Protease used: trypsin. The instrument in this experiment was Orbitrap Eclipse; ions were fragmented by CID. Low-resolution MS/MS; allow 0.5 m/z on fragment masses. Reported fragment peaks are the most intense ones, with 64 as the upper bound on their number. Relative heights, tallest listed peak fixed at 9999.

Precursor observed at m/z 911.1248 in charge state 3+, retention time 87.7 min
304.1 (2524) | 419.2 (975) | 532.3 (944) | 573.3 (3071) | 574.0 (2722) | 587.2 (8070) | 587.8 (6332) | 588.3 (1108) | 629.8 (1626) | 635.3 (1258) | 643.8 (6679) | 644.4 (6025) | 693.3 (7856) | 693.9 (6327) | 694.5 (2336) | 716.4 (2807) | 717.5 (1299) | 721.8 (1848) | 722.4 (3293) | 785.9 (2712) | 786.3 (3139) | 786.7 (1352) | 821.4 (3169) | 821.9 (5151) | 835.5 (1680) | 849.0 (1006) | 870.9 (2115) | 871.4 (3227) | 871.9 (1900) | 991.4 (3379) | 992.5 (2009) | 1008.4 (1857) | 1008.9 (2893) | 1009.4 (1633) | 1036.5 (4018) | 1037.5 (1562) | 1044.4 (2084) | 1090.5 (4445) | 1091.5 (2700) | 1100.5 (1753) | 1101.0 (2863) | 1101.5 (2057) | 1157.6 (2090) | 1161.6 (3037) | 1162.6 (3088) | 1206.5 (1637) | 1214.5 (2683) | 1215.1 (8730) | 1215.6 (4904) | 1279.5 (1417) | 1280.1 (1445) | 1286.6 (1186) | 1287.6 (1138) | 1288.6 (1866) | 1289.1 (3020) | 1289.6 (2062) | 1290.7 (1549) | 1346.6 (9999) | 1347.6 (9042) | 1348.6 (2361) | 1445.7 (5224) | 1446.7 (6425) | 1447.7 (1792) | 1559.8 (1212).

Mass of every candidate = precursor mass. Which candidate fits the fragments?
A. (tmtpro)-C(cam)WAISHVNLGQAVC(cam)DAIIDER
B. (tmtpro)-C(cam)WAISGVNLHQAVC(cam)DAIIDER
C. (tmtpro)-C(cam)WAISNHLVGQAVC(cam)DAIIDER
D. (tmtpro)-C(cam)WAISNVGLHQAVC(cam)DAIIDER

It is C, (tmtpro)-C(cam)WAISNHLVGQAVC(cam)DAIIDER.

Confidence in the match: high, 99%
Ions assigned: 304.1 y(2)+; 419.2 y(3)+; 532.3 y(4)+; 716.4 y(6)+; 991.4 y(8)+; 1090.5 y(9)+; 1161.6 y(10)+; 1289.6 y(11)+; 1346.6 y(12)+; 1445.7 y(13)+; 722.4 b(3)+; 835.5 b(4)+; 1036.5 b(6)+; 587.2 b(7)++; 1286.6 b(8)+; 643.8 b(8)++; 693.3 b(9)++; 721.8 b(10)++; 786.3 b(11)++; 821.9 b(12)++; 871.4 b(13)++; 1008.9 b(15)++; 1044.4 b(16)++; 1101.0 b(17)++; 1157.6 b(18)++; 1215.1 b(19)++; 1279.5 b(20)++; 717.5 y(6)+ iso1; 992.5 y(8)+ iso1; 1037.5 b(6)+ iso1; 1091.5 y(9)+ iso1; 1287.6 b(8)+ iso1; 1290.7 y(11)+ iso1; 1347.6 y(12)+ iso1